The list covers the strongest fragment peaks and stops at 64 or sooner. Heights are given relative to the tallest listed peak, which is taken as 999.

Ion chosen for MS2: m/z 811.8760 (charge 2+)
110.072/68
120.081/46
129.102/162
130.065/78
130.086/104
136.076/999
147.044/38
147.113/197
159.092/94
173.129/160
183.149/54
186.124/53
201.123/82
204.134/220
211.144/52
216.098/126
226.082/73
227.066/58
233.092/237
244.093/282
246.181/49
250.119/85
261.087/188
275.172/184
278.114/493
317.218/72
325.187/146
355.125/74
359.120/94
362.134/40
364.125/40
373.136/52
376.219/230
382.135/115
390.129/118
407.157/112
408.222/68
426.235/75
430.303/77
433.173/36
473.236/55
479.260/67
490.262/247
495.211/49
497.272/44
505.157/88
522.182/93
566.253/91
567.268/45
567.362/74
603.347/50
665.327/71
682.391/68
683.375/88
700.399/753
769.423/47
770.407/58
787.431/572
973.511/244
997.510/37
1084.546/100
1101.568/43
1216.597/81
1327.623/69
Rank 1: YNEDQWSPLNTAGK
Certainty: secure
Mods: none
Formula: C71H103N19O25
Monoisotopic mass: 1621.7372 Da
Mass error: +0.1 ppm
Backbone bonds with an ion: 12 of 13
Observed mass: 1621.737 Da
Order not fixed by the main ion series: Y1-N2
Identified fragments:
110.072/68 [unknown]
120.081/46 [unknown]
129.102/162 [y1-H2O]
130.065/78 [unknown]
130.086/104 [y1-NH3]
136.076/999 [imm Y]
147.044/38 [unknown]
147.113/197 [y1]
159.092/94 [imm W]
173.129/160 [unknown]
183.149/54 [PL-CO internal]
186.124/53 [y2-H2O]
201.123/82 [unknown]
204.134/220 [y2]
211.144/52 [PL internal]
216.098/126 [NT internal]
226.082/73 [NE-H2O internal]
227.066/58 [unknown]
233.092/237 [unknown]
244.093/282 [NE internal]
246.181/49 [unknown]
250.119/85 [a2]
261.087/188 [b2-NH3]
275.172/184 [y3]
278.114/493 [b2]
317.218/72 [unknown]
325.187/146 [PLN internal]
355.125/74 [EDQ-H2O internal]
359.120/94 [NED internal]
362.134/40 [unknown]
364.125/40 [unknown]
373.136/52 [EDQ internal]
376.219/230 [y4]
382.135/115 [unknown]
390.129/118 [b3-NH3]
407.157/112 [b3]
408.222/68 [unknown]
426.235/75 [PLNT internal]
430.303/77 [unknown]
433.173/36 [unknown]
473.236/55 [y5-NH3]
479.260/67 [unknown]
490.262/247 [y5]
495.211/49 [unknown]
497.272/44 [PLNTA internal]
505.157/88 [b4-NH3]
522.182/93 [b4]
566.253/91 [unknown]
567.268/45 [unknown]
567.362/74 [unknown]
603.347/50 [y6]
665.327/71 [unknown]
682.391/68 [y7-H2O]
683.375/88 [y7-NH3]
700.399/753 [y7]
769.423/47 [y8-H2O]
770.407/58 [y8-NH3]
787.431/572 [y8]
973.511/244 [y9]
997.510/37 [unknown]
1084.546/100 [y10-NH3]
1101.568/43 [y10]
1216.597/81 [y11]
1327.623/69 [y12-H2O]

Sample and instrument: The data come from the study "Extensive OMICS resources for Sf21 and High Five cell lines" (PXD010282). Species listed for the study: Spodoptera frugiperda and Trichoplusia ni. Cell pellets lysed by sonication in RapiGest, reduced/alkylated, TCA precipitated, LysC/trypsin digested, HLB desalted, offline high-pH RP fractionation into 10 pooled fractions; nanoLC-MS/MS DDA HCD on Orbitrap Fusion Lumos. Conditions of this sample: strain: Sf21; material: cells; extract: tryptic peptides, high pH reversed-phase prefractionated; method: MaxQuant Andromeda peak list, HCD FTMS. The protease here was trypsin. The software merged each recognised isotope cluster into one peak at charge 1.